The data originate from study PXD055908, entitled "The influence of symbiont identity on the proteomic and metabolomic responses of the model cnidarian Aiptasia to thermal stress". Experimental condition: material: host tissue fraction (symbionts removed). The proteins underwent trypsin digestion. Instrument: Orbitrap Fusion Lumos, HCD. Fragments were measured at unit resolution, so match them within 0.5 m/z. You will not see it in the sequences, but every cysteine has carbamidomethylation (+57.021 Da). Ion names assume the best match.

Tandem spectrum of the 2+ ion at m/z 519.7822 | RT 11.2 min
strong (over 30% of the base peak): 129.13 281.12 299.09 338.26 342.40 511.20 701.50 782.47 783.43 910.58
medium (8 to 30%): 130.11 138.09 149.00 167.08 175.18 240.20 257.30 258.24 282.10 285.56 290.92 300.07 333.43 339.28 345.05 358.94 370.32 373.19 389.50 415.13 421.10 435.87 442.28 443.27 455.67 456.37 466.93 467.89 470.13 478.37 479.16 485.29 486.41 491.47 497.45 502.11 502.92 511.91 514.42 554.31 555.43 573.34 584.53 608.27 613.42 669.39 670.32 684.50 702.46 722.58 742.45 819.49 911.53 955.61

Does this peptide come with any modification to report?
Negative.

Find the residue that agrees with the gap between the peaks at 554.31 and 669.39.
That is a gap of 115.08, so it matches aspartate (D) (residue mass 115.03).

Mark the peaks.
y1 175.18, y2 338.26, y4 554.31, y5 669.39, y6 782.47, y7 910.58, b2 257.30, b3 370.32, b4 485.29, b6 701.50, b2-NH3 240.20, a3 342.40, p-H2O++ 511.20, y5 13C 670.32, b6 13C 702.46, y6 13C 783.43, y7 13C 911.53

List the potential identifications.
KKLDTDYR
Probability: 99%

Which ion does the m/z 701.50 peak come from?
The ion observed at m/z 701.50 is b6. It represents the first 6 residues (KKLDTD), charge 1+.

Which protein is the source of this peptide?
Dolichyl-diphosphooligosaccharide--protein glycosyltransferase subunit 1 (A0A913YBF1), residues 513 to 520.